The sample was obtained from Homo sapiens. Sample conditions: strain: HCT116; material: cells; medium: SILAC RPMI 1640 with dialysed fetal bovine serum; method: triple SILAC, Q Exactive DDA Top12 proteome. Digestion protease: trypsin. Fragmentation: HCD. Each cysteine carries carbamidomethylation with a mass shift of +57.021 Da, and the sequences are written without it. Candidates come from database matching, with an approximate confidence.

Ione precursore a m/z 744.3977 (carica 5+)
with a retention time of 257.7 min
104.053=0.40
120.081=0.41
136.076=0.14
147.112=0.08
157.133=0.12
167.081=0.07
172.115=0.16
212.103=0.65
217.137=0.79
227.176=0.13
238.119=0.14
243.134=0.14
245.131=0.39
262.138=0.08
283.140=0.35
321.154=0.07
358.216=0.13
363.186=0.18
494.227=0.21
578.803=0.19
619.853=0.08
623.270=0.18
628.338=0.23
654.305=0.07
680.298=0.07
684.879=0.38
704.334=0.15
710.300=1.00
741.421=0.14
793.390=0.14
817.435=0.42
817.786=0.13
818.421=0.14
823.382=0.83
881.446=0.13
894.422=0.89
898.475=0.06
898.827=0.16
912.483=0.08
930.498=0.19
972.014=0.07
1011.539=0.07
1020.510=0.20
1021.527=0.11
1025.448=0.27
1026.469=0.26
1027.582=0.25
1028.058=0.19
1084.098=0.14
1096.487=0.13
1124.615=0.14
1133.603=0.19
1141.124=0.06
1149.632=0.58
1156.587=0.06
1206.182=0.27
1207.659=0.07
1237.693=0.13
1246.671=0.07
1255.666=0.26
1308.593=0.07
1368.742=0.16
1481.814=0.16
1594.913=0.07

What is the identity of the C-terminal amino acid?
K (lysine).

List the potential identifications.
1. MLLVDELRDAVLLLFANKQDLPNAMAISEMTDK, 90%

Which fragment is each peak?
710.300 = y(6), 894.422 = y(8), 823.382 = y(7), 217.137 = a(2), 212.103 = PN internal, 1149.632 = b(20)^2, 120.081 = F immonium, 104.053 = M immonium, 245.131 = b(2), 684.879 = b(12)^2, 283.140 = PNA internal, 1206.182 = b(21)^2, 1025.448 = y(9), 1255.666 = b(11), 628.338 = b(11)^2, 494.227 = y(4), 578.803 = b(10)^2, 623.270 = y(5), 363.186 = y(3), 1368.742 = b(12), 741.421 = b(13)^2, 243.134 = EL internal, 1096.487 = y(10), 358.216 = b(3), 227.176 = LL internal, 262.138 = y(2), 147.112 = y(1), 654.305 = y(12)^2, 1594.913 = b(14), 1141.124 = b(20)-NH3^2, 1156.587 = b(10)

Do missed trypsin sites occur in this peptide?
After R8 and K18; 2 in total.

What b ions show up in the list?
b2, b3, b10, b11, b12, b13, b14, b20 and b21.